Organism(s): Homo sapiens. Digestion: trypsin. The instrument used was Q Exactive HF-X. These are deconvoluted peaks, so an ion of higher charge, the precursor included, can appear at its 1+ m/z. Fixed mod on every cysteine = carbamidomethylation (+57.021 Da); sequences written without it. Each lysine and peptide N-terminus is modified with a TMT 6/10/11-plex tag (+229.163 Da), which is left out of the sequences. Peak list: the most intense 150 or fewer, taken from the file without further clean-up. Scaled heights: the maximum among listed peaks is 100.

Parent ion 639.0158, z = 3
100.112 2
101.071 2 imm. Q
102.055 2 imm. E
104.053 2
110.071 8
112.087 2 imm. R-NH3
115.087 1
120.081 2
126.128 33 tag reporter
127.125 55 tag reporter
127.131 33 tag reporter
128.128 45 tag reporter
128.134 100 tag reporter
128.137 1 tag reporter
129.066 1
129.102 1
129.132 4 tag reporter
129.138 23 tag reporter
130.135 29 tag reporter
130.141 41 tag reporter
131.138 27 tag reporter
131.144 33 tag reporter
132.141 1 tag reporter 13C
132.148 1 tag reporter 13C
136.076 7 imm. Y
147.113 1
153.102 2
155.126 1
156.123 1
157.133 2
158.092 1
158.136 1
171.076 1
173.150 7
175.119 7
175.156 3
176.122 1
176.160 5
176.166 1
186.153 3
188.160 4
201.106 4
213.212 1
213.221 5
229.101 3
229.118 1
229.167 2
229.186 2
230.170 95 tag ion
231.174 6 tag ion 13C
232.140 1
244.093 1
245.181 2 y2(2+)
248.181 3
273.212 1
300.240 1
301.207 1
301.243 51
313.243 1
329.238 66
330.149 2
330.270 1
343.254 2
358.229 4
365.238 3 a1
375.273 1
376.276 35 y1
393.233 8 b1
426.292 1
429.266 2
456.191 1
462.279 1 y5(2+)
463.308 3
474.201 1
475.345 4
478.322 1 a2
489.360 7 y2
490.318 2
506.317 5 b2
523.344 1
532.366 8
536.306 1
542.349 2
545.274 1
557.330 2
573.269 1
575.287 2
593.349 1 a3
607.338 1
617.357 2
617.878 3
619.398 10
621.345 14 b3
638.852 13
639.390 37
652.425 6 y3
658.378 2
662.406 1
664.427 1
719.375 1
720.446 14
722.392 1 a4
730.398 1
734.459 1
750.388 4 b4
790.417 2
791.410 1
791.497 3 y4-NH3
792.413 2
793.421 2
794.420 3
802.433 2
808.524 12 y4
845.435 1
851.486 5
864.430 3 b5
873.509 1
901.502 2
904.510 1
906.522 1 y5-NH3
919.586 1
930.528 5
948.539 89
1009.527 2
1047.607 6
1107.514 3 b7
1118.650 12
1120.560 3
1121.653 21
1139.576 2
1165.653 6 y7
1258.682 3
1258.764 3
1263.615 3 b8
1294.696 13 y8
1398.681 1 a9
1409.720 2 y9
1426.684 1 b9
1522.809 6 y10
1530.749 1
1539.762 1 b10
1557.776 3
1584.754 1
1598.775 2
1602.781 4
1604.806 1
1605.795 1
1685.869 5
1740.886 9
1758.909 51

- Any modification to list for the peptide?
  Nope.

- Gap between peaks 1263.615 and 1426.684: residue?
  With a residue mass of 163.063, tyrosine (Y) matches the gap of 163.069.

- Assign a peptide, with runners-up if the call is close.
  YIDENQDRYIK (prob. 0.99)